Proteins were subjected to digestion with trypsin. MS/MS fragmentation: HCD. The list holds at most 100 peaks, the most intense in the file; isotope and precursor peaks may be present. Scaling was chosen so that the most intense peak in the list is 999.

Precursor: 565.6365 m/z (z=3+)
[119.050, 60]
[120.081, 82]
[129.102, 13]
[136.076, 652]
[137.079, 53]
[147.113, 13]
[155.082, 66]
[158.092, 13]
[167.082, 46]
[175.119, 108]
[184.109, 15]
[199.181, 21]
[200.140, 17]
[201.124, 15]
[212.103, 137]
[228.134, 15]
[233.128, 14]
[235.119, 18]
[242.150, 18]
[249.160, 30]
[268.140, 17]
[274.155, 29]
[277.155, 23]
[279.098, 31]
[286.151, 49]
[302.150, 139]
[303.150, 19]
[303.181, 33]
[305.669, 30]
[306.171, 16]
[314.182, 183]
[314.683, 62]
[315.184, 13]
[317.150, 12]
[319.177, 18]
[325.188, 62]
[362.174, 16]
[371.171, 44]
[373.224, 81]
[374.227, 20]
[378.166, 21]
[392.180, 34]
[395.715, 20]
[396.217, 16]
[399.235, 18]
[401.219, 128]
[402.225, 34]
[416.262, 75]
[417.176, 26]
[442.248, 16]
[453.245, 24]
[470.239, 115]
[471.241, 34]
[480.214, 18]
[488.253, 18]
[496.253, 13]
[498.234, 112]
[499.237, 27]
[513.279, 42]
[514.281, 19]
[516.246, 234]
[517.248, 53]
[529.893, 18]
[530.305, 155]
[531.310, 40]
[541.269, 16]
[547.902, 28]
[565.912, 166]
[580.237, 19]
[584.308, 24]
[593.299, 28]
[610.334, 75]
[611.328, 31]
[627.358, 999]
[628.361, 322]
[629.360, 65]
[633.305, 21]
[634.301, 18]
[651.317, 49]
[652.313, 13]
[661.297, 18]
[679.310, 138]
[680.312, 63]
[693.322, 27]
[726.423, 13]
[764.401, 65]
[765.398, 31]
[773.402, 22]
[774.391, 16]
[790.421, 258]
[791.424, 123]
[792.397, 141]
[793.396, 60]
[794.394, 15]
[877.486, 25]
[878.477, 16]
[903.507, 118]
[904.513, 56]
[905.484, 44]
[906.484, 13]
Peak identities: 120.081 imm(F), 136.076 imm(Y), 137.079 imm(Y)+i, 155.082 b2, 158.092 y1-NH3, 175.119 y1, 184.109 int PN-CO, 200.140 int NI-CO, 212.103 int PN, 228.134 int NI, 242.150 int IQ, 249.160 int YL-CO, 274.155 a3, 277.155 int YL, 279.098 int DY, 286.151 y2-NH3, 302.150 b3, 303.150 b3+i, 303.181 y2, 305.669 y5-NH3(2+), 306.171 y5-NH3(2+)+i, 314.182 y5(2+), 314.683 y5(2+)+i, 315.184 y5(2+)+2i, 325.188 int PNI, 362.174 int FVD, 373.224 a4, 374.227 a4+i, 378.166 int VDY, 392.180 int DYL, 395.715 y6(2+), 396.217 y6(2+)+i, 399.235 y3-NH3, 401.219 b4, 402.225 b4+i, 416.262 y3, 453.245 int PNIQ, 488.253 a5, 498.234 b5-H2O, 499.237 b5-H2O+i, 513.279 y4-NH3, 514.281 y12(3+), 516.246 b5, 517.248 b5+i, 530.305 y4, 531.310 y4+i, 610.334 y5-NH3, 627.358 y5, 628.361 y5+i, 629.360 y5+2i, 651.317 a6, 661.297 b6-H2O, 679.310 b6, 680.312 b6+i, 764.401 a7, 765.398 a7+i, 773.402 y6-NH3, 790.421 y6, 791.424 y6+i, 792.397 b7, 793.396 b7+i, 794.394 b7+2i, 877.486 a8, 903.507 y7, 904.513 y7+i, 905.484 b8, 906.484 b8+i
Likeliest peptide: PGFVDYLLYPNIQR
Conf.: 98%
PTMs: none
Monoisotopic mass: 1693.8828 Da
Intensity explained: 86%
Bond coverage: 12 of 13
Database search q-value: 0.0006